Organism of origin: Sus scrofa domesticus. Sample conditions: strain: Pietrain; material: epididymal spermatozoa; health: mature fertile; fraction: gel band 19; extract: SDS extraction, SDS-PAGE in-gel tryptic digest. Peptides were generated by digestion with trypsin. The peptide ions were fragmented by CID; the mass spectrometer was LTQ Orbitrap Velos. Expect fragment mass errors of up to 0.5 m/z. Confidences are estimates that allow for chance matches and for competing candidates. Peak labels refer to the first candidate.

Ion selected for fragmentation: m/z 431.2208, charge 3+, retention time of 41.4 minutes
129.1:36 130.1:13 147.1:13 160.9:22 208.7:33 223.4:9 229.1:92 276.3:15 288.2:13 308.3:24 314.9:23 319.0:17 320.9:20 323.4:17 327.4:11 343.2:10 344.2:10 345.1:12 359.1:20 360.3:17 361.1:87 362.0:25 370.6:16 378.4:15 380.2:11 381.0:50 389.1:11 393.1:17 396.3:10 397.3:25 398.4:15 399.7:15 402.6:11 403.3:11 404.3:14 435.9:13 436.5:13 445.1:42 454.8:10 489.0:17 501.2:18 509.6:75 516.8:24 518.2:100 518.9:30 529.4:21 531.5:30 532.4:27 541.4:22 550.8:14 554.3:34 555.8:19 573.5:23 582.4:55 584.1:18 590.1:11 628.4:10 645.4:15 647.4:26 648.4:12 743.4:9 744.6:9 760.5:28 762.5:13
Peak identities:
| m/z | ion |
|---|---|
| 129.1 | y1-H2O or b2^2 |
| 147.1 | y1 |
| 208.7 | y3^2 |
| 229.1 | a2 |
| 323.4 | y5^2 |
| 381.0 | y6^2 |
| 404.3 | b3 |
| 445.1 | y7^2 |
| 516.8 | b8^2 |
| 518.2 | y8^2 |
| 531.5 | y4 |
| 573.5 | b9^2 |
| 645.4 | y5 |
| 647.4 | b5 |
| 648.4 | b5 M+1 |
| 760.5 | y6 |
Top hit: C[+39.9949]IFKDNDRLK (confidence 0.75)
Neutral mass: 1290.641 Da